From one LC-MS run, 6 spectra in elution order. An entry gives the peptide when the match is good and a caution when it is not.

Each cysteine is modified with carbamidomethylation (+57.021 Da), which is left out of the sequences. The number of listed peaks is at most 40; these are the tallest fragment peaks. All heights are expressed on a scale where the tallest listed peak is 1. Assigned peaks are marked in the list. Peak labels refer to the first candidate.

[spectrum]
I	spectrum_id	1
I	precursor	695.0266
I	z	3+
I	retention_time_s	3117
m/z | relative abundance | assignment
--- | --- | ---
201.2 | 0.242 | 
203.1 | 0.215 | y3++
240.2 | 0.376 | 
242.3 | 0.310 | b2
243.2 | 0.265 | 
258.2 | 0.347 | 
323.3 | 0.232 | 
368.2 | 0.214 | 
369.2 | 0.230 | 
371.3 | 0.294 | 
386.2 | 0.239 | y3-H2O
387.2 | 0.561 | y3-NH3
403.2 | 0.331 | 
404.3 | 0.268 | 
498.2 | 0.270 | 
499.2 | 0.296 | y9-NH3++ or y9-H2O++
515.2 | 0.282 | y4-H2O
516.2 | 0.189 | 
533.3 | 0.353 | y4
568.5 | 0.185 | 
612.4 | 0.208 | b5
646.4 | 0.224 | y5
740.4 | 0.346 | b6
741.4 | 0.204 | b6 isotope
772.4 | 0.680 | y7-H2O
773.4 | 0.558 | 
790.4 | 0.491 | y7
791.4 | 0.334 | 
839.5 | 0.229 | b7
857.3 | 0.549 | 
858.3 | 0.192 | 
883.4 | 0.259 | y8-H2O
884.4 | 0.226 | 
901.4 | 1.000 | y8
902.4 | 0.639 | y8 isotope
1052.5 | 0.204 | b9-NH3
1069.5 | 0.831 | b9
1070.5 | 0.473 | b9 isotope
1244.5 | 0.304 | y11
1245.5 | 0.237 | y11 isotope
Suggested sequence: IKLEQQVDDLE[-18.0106]GSLEQEK
Confidence: likely, 80%
Lower-ranked matches: IKLEQQVDDLEGS[-18.0106]LEQEK [long shot, 5%]

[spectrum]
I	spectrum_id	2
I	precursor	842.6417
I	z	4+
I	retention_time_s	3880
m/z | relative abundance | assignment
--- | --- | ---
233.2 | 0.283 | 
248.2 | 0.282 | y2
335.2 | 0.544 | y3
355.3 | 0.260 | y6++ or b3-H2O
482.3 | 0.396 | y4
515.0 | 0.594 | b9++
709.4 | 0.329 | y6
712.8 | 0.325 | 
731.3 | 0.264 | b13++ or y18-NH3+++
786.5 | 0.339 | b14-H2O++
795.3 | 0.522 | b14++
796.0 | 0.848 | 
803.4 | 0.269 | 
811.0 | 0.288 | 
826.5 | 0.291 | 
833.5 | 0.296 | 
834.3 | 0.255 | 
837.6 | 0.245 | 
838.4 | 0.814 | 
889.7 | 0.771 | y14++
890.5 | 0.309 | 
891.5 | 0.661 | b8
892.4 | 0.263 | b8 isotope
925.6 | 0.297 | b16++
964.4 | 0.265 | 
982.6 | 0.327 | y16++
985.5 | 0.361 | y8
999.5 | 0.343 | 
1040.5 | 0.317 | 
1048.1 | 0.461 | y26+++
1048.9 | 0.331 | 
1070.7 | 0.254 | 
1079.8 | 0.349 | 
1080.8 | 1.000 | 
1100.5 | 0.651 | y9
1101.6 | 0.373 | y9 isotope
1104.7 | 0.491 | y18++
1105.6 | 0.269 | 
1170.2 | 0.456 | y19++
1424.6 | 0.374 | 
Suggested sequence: KPFGNSLFHMEDGEPYCEKDYINLFSTK isolated at M+1
Confidence: likely, 70%
Lower-ranked matches: KPFGN[+0.9840]SLFHMEDGEPYCEKDYINLFSTK [long shot, 10%]; none of these [long shot, 20%]

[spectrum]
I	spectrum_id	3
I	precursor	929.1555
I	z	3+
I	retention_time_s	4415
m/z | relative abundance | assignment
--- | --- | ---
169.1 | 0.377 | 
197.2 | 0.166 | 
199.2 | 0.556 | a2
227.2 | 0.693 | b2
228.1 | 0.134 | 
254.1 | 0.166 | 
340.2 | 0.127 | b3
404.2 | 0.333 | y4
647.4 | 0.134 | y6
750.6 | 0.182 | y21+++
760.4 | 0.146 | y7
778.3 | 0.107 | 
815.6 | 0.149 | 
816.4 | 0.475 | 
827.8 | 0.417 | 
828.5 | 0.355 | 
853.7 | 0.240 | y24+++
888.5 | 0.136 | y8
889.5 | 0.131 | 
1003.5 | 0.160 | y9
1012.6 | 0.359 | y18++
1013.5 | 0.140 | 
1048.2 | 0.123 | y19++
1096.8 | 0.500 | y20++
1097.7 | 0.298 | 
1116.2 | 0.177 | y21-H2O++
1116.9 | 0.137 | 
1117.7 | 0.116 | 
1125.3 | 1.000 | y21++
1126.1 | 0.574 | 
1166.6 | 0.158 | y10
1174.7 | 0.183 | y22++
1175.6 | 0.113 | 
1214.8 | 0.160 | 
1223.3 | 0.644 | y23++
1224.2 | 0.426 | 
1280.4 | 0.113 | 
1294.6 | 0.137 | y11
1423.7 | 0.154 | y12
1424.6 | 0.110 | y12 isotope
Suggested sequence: LILPVGPAGGNQMLEQYDKLQDGSIK isolated at M+1
Confidence: likely, 80%
Lower-ranked matches: LILPVGPAGGN[+0.9840]QMLEQYDKLQDGSIK [long shot, 5%]; none of these [long shot, 15%]
Organism: Homo sapiens

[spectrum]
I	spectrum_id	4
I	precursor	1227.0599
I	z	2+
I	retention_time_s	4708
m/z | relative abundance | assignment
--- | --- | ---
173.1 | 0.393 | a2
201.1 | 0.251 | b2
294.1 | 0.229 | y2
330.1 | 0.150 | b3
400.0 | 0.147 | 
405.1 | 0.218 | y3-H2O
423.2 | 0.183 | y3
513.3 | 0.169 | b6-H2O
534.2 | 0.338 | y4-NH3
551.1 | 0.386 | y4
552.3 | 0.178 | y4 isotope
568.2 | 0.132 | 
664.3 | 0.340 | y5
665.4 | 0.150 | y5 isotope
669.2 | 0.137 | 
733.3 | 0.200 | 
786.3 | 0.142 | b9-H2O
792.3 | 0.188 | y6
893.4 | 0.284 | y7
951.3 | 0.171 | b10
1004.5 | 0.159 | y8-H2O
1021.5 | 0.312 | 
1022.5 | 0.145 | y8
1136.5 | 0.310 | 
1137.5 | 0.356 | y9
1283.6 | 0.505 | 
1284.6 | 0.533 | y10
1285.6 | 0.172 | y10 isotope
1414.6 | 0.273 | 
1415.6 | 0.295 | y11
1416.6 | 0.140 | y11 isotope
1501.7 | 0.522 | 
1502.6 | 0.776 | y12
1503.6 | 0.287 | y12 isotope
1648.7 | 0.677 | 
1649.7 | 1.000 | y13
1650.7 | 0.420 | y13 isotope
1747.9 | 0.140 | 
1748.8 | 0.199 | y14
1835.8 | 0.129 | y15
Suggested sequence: TVEGGSSSVFSMFDQ[+0.9840]TQIQEFK
Confidence: very likely, 90%
Formula: C107H161N25O39S | Calculated monoisotopic mass: 2452.1104 Da | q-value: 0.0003 | Organism: Homo sapiens | Order not shown by the fragments: T1-V2, G4-S7, F21-K22

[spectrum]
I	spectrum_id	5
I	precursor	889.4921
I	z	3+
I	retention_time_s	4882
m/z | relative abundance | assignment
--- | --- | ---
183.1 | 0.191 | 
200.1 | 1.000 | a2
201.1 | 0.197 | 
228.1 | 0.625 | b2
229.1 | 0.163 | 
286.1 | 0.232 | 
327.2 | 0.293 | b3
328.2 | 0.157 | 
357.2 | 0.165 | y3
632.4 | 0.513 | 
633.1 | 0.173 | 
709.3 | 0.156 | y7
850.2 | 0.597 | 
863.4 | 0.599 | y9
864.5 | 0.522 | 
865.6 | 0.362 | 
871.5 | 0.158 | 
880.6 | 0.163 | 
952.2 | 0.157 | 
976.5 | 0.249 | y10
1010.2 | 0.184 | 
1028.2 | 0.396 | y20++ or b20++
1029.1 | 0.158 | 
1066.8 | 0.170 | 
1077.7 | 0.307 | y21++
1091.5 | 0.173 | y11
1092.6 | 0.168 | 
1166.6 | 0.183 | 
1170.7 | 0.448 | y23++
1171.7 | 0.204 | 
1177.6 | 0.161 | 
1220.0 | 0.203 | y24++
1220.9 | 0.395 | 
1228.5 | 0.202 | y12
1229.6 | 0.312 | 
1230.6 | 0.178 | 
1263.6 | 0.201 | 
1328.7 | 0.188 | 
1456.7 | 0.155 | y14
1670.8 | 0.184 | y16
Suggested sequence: NIVGEVGDVITIQ[+0.9840]VHDIPGPPTGPIK
Confidence: toss-up, 55%
Lower-ranked matches: none of these [toss-up, 45%]

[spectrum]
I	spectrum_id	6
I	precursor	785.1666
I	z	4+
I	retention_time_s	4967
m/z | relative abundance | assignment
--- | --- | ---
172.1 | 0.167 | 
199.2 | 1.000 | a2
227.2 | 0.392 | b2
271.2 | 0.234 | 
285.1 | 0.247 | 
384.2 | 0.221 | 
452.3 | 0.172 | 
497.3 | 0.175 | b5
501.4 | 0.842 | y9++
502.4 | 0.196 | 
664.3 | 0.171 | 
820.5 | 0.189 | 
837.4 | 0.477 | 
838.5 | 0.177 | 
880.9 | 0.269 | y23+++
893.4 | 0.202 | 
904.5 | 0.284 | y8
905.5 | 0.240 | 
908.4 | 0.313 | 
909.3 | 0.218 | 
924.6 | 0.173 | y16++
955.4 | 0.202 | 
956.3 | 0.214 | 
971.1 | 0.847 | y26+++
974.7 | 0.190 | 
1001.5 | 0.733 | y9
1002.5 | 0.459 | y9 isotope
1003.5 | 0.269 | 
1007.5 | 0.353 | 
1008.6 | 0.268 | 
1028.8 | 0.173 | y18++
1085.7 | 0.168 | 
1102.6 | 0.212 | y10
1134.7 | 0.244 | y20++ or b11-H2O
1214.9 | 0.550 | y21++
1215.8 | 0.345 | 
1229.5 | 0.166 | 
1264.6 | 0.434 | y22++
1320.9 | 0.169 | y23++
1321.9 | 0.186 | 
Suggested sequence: LLGNVLVCVLAHHFGKEFTPPVQAAYQK isolated at M+1
Confidence: long shot, 35%
Lower-ranked matches: LLGNVLVCVLAHHFGKEFTPPVQAAYQ[+0.9840]K [long shot, 5%]; none of these [toss-up, 60%]

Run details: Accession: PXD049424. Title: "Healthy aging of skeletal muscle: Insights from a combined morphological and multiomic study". Source species: Homo sapiens. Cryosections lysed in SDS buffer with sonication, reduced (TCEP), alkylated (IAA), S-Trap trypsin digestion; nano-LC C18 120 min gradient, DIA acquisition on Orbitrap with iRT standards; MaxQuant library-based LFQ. Conditions of this sample: material: skeletal muscle biopsy; clinical group: healthy (no neuromuscular disorder); extract: whole tissue protein lysate, tryptic digest. The protease used was trypsin. How were the spectra acquired? On Orbitrap Fusion Lumos, using HCD. Fragment tolerance: 0.5 m/z.